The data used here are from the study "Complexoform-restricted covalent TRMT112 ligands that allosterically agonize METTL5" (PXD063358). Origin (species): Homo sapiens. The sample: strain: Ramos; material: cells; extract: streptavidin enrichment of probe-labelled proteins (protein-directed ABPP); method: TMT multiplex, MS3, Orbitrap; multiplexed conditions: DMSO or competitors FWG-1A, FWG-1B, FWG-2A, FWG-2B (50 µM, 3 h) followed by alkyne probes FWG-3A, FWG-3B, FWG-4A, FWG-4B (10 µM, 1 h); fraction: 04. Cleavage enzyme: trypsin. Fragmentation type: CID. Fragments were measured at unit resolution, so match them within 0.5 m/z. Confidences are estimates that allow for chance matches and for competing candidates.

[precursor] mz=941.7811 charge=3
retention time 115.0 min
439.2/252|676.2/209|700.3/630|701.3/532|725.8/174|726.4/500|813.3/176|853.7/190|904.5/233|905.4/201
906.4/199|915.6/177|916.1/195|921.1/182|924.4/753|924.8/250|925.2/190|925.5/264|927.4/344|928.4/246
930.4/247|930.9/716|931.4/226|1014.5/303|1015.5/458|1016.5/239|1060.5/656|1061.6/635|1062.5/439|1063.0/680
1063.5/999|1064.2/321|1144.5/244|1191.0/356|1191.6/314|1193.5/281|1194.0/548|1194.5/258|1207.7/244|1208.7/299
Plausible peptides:
- [+304.2071]-ELEDLGVFNETEESNLNM[+15.9949]YTR (0.99)
Elemental formula: C114[13C]7H188N28[15N]2O45S
Precursor error: -0.9 ppm
Share of listed intensity explained: 33%
Protein: ATPase family AAA domain-containing protein 2 (ATAD2, Q6PL18)
Location: 201-221
Assignments: 439.2 y3, 676.2 b3, 700.3 y5, 726.4 b10(2+), 813.3 y6, 904.5 b5, 927.4 y7, 928.4 y7 isotope, 1014.5 y8, 1060.5 b7, 1063.0 b16(2+), 1193.5 b18(2+), 1207.7 b8